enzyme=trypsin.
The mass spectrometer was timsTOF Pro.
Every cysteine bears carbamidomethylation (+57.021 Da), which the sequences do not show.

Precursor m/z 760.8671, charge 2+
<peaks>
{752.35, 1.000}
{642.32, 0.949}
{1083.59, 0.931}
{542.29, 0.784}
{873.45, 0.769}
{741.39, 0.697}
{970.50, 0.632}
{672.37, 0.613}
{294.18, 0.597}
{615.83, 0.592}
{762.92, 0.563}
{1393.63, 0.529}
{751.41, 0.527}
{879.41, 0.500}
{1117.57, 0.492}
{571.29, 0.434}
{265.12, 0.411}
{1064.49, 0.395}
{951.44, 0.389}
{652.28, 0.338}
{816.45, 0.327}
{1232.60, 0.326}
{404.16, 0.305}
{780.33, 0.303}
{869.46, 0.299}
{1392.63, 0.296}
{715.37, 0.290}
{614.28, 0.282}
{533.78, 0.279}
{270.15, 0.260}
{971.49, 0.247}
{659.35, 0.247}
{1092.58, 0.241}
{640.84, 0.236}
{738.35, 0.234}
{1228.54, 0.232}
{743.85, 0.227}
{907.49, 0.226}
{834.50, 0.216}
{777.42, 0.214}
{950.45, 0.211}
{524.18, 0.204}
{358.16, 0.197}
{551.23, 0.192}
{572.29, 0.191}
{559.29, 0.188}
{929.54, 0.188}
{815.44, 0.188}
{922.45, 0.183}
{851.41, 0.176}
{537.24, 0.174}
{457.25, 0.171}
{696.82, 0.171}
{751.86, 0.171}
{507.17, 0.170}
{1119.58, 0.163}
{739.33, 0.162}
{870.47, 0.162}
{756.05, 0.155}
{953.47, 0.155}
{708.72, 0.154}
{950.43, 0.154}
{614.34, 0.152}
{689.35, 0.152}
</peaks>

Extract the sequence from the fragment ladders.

The uncharged mass of the precursor at m/z 760.8671 (2+) is 1519.720 Da.

Beginning at water plus a proton (19.018), read the y ions from the C-terminus:
y2 294.18: +275.16 = maybe F + K; order not shown
y3 457.25: +163.07 = Y
y4 571.29: +114.04 = N
y5 642.32: +71.03 = A
y6 741.39: +99.07 = V
y7 869.46: +128.07 = Q
y8 970.50: +101.04 = T
y9 1117.57: +147.07 = F
y10 1232.60: +115.03 = D
y11 1392.63: +160.03 = C(+57.02)
Step from the last y ion to MH+: 128.10 = K

b series, reading in from the N-terminus, initial value a proton (1.007):
b? 404.16: +403.15 = residues not identified by this step
b? 551.23: +147.07 = F
b? 652.28: +101.05 = T
b? 780.33: +128.05 = Q
b? 879.41: +99.08 = V
b? 950.45: +71.04 = A
b? 1064.49: +114.04 = N
Whole peptide (MH+, less water) minus the last b ion: 438.23 = residues not identified by this step

Partial sequence: KCDFTQVANY(275.16 Da).

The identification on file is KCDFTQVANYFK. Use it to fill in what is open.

275.16 = FK (calculated 275.163)
Total: 1519.713 Da calculated, 1519.720 Da from the precursor.

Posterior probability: 0.99
Fragment assignments: y2 294.18; b3 404.16; y3 457.25; CDFT internal 524.18; b4 551.23; y9²⁺ 559.29; y4 571.29; b10²⁺ 614.28; y5 642.32; b5 652.28; y11²⁺ 696.82; y6 741.39; p-H2O²⁺ 751.86; p-NH3²⁺ 752.35; b6 780.33; a7 851.41; y7 869.46; b7 879.41; a8 922.45; b8 950.45; y8-NH3 953.47; y8 970.50; b9 1064.49; y9 1117.57; y10 1232.60; y11 1392.63